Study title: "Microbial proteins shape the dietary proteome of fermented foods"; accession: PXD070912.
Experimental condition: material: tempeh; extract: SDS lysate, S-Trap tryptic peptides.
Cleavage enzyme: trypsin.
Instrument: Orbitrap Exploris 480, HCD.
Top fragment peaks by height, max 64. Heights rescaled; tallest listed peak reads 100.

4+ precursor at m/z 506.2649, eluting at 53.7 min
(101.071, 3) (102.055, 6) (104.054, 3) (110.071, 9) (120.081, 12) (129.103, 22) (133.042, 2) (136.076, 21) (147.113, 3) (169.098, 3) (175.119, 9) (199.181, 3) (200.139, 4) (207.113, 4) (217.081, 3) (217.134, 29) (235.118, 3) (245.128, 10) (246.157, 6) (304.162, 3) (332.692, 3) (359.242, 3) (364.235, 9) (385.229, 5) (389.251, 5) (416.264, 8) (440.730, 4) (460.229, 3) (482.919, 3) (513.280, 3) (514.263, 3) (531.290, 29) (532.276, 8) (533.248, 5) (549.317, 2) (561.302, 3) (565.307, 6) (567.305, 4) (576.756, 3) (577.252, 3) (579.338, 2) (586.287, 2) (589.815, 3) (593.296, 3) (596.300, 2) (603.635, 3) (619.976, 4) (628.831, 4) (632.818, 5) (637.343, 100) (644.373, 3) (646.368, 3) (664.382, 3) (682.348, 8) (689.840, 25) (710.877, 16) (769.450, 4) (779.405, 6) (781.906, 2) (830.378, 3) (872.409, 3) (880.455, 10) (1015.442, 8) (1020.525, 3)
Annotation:
  175.119 y1 +R
  246.157 y2 +A
  359.242 y3 +L
  416.264 y4 +G
  531.290 y5 +N[Deamidated]
  644.373 y6 +I
  364.235 b3 +LLH
  632.818 b10(2+)
  689.840 b11(2+) +N
  460.229 b11(3+)
  514.263 y5-17
  199.181 a2
  104.054 imm. M
  110.071 imm. H
  136.076 imm. Y
Best hit: LLHPHYRDTMNIN[Deamidated]GLAR
Assignment confidence: 0.99
Modifications: deamidation on N13
Theoretical neutral mass: 2021.0265 Da
Mass error: +2.0 ppm
Bonds covered: 8 of 16
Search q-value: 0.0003
Observed mass: 2021.030 Da